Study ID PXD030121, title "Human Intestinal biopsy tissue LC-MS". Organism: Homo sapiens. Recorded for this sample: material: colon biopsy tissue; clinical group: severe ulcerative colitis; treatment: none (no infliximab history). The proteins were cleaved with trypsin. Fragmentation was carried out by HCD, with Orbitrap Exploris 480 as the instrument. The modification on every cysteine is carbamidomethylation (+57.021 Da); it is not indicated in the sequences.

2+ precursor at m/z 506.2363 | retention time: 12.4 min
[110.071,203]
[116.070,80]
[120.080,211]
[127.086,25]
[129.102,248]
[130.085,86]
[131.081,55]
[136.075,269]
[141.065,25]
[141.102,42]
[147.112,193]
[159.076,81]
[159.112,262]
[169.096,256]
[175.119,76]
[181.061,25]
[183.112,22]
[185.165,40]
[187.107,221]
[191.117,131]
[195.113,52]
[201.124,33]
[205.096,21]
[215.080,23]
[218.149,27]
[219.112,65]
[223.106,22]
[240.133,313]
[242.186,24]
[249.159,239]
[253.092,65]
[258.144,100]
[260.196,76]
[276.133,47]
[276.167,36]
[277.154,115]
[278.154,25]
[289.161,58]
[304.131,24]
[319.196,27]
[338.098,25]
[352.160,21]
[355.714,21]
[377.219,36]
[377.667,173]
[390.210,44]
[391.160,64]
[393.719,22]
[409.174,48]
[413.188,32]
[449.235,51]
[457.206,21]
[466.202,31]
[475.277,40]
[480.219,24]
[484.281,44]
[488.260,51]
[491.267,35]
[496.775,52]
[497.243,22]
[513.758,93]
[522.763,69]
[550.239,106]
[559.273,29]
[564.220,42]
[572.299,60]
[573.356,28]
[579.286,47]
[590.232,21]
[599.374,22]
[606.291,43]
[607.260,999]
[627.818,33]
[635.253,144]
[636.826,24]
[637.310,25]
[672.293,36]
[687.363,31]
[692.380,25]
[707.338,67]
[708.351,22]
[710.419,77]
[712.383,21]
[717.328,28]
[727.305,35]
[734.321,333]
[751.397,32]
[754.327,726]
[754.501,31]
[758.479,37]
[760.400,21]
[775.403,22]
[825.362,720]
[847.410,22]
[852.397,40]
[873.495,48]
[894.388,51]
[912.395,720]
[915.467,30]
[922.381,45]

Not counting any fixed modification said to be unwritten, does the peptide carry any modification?
Negative.

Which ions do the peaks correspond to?
y1 175.119 | y2 276.167 | y3 390.210 | y4 550.239 | y5 607.260 | y5++ 304.131 | y6 754.327 | y6++ 377.667 | y7 825.362 | y7++ 413.188 | y8 912.395 | b2 187.107 | b3 258.144 | y5-NH3 590.232 | y8-H2O 894.388 | b2-H2O 169.096 | b3-H2O 240.133 | a2 159.112 | internal SA-CO 131.081 | internal SA-H2O 141.065 | internal SA 159.076 | internal AF-CO 191.117 | internal FG 205.096 | internal AF 219.112 | internal AFG 276.133 | imm(F) 120.080

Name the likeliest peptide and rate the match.
VSAFGCNTR
Confidence: 99%